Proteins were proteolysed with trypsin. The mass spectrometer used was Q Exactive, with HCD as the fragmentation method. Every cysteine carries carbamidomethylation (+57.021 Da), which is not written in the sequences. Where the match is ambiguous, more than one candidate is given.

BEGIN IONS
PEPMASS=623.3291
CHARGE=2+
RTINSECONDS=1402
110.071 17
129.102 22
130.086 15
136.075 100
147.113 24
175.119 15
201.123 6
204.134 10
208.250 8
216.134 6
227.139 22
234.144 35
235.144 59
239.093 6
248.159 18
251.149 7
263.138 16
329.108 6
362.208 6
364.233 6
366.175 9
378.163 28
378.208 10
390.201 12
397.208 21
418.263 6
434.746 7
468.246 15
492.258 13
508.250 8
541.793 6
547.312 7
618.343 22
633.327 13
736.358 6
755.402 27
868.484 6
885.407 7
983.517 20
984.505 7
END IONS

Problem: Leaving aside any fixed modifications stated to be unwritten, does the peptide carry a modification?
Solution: The answer is no.

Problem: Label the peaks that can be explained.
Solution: 147.113 y1, 248.159 y2, 418.263 y4, 547.312 y5, 618.343 y6, 755.402 y7, 378.208 y7++, 868.484 y8, 434.746 y8++, 983.517 y9, 492.258 y9++, 541.793 y10++, 263.138 b2, 378.163 b3, 885.407 b8, 129.102 y1-H2O, 130.086 y1-NH3, 235.144 a2, 251.149 int. IH, 366.175 int. DIH, 110.071 imm(H), 136.075 imm(Y)

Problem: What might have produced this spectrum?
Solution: YVDIHAEGITK
Probability correct: 99%
Alternative assignments: nothing close

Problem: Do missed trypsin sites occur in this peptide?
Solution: No, none.

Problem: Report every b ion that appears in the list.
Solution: b2, b3 and b8.

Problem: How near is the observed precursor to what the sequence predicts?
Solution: That is an error of +2.8 ppm, since the calculated m/z is 623.3273.

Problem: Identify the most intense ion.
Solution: m/z 136.075 is assigned as imm(Y), that is, the immonium ion of tyrosine.